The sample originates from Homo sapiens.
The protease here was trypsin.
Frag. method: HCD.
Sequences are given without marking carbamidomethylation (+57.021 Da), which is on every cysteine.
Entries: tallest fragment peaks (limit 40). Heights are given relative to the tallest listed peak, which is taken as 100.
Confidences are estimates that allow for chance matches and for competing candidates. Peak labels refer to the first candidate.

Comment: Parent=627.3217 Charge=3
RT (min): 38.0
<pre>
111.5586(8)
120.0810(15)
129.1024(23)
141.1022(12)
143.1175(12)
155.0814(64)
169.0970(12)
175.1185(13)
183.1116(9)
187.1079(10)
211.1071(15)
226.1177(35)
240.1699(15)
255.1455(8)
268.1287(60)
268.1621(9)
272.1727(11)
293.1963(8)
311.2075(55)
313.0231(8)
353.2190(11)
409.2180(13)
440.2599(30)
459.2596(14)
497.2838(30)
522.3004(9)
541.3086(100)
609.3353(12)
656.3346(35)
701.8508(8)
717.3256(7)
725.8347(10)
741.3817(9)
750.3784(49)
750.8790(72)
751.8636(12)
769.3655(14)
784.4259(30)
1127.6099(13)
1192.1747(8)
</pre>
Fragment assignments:
m/z 141.1022: int PA-CO
m/z 155.0814: int PG
m/z 169.0970: int PA
m/z 175.1185: y1
m/z 183.1116: a2
m/z 211.1071: b2
m/z 255.1455: y2-NH3
m/z 268.1287: b3
m/z 272.1727: y2
m/z 440.2599: y4
m/z 541.3086: y5
m/z 656.3346: y6
m/z 701.8508: y13^2
m/z 750.3784: y14^2
m/z 750.8790: y14^2 iso1
m/z 784.4259: y7
m/z 1127.6099: y10
Hits:
1. (+42.01)-APGIPSGMETLKDTPAPR - 99%
Modifications: acetylation on the N-terminus
Chemical formula: C81H134N22O27S
Protein match: Sulfotransferase 1A1 (SULT1A1, P50225)
Stretches of unproven order: A1-P2, S6-M8, E9-L11, P15-A16